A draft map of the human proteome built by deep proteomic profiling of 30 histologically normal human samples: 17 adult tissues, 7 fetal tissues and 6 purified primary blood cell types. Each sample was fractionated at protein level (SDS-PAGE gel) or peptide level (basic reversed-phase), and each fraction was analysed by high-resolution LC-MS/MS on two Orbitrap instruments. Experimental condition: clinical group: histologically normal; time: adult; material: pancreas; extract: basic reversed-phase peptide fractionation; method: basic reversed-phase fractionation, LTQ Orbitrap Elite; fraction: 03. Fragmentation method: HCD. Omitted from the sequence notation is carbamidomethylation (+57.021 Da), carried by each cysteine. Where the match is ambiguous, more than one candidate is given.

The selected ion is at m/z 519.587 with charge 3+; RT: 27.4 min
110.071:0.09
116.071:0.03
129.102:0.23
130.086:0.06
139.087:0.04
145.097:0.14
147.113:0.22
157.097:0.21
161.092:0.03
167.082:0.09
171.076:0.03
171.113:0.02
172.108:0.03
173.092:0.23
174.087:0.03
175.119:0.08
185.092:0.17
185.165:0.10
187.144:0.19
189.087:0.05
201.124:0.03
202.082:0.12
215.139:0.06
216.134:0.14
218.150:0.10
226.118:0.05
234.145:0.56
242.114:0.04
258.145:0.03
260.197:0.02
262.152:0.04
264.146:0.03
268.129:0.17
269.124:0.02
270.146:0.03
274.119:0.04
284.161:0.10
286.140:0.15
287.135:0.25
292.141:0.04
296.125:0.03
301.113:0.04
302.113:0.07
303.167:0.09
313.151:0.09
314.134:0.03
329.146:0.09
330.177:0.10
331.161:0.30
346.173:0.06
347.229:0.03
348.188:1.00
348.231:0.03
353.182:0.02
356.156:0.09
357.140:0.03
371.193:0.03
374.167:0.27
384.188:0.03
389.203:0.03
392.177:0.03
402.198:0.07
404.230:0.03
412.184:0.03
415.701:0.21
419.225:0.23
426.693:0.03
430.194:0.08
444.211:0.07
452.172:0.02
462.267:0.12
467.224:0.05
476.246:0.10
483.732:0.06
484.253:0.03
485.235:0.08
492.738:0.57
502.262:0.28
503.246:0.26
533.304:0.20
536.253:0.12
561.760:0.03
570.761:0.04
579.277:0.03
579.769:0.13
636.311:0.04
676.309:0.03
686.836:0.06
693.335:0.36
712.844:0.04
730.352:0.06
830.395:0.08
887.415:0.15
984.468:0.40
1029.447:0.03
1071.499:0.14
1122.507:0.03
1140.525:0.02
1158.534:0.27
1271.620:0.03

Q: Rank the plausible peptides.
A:
- PSTISSPGHCASLSR | confident

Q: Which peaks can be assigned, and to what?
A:
imm H: 110.071
a2: 157.097
b2-H2O: 167.082
y1: 175.119
b2: 185.092
int(SPG): 242.114
a3: 258.145
y2: 262.152
b3-H2O: 268.129
b3: 286.140
int(PGH): 292.141
int(SSPG): 329.146
int(STIS): 389.203
y7(2+): 415.701
y8(2+): 444.211
int(PGHC): 452.172
y4: 462.267
y9-H2O(2+): 483.732
y9(2+): 492.738
y5: 533.304
y10(2+): 536.253
y11-H2O(2+): 570.761
y11(2+): 579.769
y12(2+): 636.311
y6-NH3: 676.309
y13(2+): 686.836
y6: 693.335
y14(2+): 730.352
y7: 830.395
y8: 887.415
y9: 984.468
y10: 1071.499
y11-H2O: 1140.525
y11: 1158.534
y12: 1271.620

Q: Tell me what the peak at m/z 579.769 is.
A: The peak at m/z 579.769 comes from y11(2+), that is, the last 11 residues (SSPGHCASLSR), charge 2+.

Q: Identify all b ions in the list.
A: b2 and b3.

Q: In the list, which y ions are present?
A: y1, y2, y4, y5, y6, y7, y8, y9, y10, y11, y12, y13 and y14.